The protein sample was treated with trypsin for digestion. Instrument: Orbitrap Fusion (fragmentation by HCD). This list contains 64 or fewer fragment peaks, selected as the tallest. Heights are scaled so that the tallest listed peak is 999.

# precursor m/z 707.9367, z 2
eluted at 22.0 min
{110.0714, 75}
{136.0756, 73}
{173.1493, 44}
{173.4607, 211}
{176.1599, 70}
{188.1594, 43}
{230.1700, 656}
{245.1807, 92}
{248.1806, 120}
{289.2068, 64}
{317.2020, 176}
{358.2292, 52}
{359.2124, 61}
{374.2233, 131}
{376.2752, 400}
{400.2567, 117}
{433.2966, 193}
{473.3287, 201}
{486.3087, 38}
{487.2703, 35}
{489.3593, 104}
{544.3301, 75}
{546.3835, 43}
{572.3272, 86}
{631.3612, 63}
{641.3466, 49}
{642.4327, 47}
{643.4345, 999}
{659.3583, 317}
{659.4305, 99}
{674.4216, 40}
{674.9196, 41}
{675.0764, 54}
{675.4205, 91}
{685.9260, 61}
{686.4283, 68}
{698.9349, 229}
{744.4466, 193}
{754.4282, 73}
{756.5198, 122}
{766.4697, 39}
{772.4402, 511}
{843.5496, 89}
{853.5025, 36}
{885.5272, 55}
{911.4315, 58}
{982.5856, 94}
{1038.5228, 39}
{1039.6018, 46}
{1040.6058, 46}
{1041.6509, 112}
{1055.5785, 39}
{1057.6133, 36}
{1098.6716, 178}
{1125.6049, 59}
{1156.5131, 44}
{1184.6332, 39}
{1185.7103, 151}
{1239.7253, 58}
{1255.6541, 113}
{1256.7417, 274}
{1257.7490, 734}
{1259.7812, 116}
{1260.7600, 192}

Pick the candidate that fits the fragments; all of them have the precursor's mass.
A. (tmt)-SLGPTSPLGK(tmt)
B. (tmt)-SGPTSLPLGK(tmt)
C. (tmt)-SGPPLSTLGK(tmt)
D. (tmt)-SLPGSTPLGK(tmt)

Option B, (tmt)-SGPTSLPLGK(tmt). Counting the matched b and y ions gives 9 for A, 15 for B, 9 for C and 9 for D.

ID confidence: 99%
Fragment annotation:
y1	376.2752
y2	433.2966
y3	546.3835
y4	643.4345
y5	756.5198
y6	843.5496
y8	1041.6509
y9	1098.6716
b1	317.2020
b2	374.2233
b4	572.3272
b5	659.3583
b6	772.4402
b8	982.5856
b9	1039.6018
b5-H2O	641.3466
b6-H2O	754.4282
a1	289.2068
a4	544.3301
a5	631.3612
a6	744.4466
parent-H2O++	698.9349
intact tag	230.1700
b9 M+1	1040.6058